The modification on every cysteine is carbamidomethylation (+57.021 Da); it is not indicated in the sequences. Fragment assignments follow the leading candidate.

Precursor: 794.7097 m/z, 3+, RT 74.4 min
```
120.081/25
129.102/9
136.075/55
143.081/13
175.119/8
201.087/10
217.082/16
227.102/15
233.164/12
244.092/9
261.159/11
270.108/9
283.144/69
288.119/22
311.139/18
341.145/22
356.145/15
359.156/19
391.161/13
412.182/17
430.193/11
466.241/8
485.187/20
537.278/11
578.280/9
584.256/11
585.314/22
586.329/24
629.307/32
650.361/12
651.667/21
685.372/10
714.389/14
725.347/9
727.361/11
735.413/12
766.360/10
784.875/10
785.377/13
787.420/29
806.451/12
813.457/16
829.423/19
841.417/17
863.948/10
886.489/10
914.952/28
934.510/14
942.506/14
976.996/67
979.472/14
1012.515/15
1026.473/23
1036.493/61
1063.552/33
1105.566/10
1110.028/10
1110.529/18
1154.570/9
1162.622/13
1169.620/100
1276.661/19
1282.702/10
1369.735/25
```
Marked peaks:
120.081,immonium F
129.102,y(1)-H2O
136.075,immonium Y
283.144,a(2)
311.139,b(2)
391.161,internal FNE
578.280,y(5)
725.347,y(6)
727.361,y(13)^2
784.875,y(14)^2
785.377,y(14)^2 iso1
841.417,y(15)^2
914.952,y(16)^2
979.472,y(17)^2
1026.473,y(9)
1036.493,y(18)^2
1110.028,y(19)^2
1110.529,y(19)^2 iso1
1154.570,y(10)
Top candidate: YFNEFLDGELKSDVFTNSEK - high, 99%
Modified residues: none | Molecular formula: C108H156N24O37 | Theoretical neutral mass: 2381.1063 Da | Mass error: +0.4 ppm | Intensity explained: 34% | Bonds covered: 11 of 19 | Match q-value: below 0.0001 | Source protein: Exocyst complex component 5 (EXOC5, O00471) | Residues: 136-155 | Precursor neutral mass: 2381.107 Da | Stretches of unproven order: G8-L10, S12-V14, T16-K20

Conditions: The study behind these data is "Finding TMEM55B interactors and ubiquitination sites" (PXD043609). The specimen is from Homo sapiens. The sample: strain: U2OS; material: cells; genotype: overexpression of TMEM55B-GFP; extract: GFP immunoprecipitation, gel bands. Digestion was done with trypsin. Precursors were fragmented using HCD; instrument: Orbitrap Fusion Lumos.